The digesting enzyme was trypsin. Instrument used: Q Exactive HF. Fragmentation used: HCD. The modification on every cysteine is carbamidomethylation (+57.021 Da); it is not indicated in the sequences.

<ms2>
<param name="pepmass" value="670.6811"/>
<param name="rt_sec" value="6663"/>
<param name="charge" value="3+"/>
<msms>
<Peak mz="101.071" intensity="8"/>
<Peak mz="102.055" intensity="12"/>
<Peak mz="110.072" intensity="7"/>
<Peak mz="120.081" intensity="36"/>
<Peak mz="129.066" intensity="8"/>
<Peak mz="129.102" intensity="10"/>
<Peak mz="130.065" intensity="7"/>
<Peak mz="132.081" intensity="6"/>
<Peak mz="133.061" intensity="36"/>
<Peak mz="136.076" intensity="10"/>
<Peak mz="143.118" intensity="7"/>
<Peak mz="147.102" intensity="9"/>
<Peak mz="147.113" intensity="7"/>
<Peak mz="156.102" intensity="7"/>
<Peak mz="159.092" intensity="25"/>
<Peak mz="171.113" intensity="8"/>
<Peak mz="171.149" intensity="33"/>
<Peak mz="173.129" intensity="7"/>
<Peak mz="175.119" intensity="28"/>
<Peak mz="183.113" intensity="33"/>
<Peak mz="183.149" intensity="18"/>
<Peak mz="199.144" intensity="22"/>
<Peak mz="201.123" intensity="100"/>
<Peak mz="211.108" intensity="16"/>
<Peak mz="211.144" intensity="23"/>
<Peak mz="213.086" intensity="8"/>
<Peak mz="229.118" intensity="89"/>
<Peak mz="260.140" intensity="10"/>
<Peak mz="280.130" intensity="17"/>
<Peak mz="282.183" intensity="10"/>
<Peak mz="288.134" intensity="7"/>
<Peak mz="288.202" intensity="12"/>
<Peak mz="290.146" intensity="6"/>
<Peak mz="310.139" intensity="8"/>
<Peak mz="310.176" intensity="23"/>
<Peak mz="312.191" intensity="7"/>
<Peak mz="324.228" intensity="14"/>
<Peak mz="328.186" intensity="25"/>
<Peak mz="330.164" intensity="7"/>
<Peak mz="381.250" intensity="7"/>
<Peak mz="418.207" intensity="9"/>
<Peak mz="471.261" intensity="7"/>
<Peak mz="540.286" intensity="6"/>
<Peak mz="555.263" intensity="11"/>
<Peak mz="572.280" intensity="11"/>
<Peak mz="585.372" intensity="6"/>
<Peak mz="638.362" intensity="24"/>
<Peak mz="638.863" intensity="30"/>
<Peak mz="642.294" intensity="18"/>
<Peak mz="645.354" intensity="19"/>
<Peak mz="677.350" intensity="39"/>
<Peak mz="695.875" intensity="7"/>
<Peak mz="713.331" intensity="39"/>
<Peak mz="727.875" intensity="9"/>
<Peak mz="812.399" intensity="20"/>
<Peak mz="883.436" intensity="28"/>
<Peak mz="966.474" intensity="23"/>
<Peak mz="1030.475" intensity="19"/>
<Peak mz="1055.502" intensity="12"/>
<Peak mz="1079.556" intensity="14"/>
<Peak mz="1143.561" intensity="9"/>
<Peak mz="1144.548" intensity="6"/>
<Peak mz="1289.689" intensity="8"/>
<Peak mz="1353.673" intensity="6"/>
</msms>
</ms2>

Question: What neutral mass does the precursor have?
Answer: (m/z − 1.00728) × 3 = 2009.021 Da.

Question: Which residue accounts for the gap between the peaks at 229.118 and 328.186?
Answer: Gap 99.068: valine (V), residue mass 99.068.

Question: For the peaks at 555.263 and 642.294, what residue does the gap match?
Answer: Subtraction gives 87.031, which matches the residue mass of serine (S) (87.032).

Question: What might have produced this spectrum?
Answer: EVVVETPLLM[Oxidation]AVASHQDR
Posterior probability: 99%
Other possibilities: none

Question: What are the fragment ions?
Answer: 101.07 = imm(Q), 102.06 = a1, 110.07 = imm(H), 143.12 = internal-AV-CO, 171.11 = internal-AV, 171.15 = internal-VV-CO, 175.12 = y1, 183.15 = internal-PL-CO, 199.14 = internal-VV, 201.12 = a2, 211.11 = b2-H2O, 211.14 = internal-PL, 229.12 = b2, 290.15 = y2, 310.18 = b3-H2O, 312.19 = internal-TPL, 324.23 = internal-PLL, 328.19 = b3, 330.16 = internal-VET, 418.21 = y3, 471.26 = internal-PLLM[Oxidation], 540.29 = y10-CH4SO++, 555.26 = y4, 572.28 = y10++, 642.29 = y5, 645.35 = y12-CH4SO++, 677.35 = y12++, 695.88 = y13-CH4SO++, 713.33 = y6, 727.88 = y13++, 812.40 = y7, 883.44 = y8, 966.47 = y9-CH4SO, 1030.48 = y9, 1079.56 = y10-CH4SO, 1143.56 = y10, 1289.69 = y12-CH4SO

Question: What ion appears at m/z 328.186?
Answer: Peak m/z 328.186 -> b3: the first 3 residues (EVV), charge 1+.

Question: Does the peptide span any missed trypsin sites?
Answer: There are none.

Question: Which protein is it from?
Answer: Flagellar associated protein (CHLRE_14g614850v5, A0A2K3CXH6), residues 404 to 421.

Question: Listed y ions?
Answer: y1, y2, y3, y4, y5, y6, y7, y8, y9, y10, y12 and y13.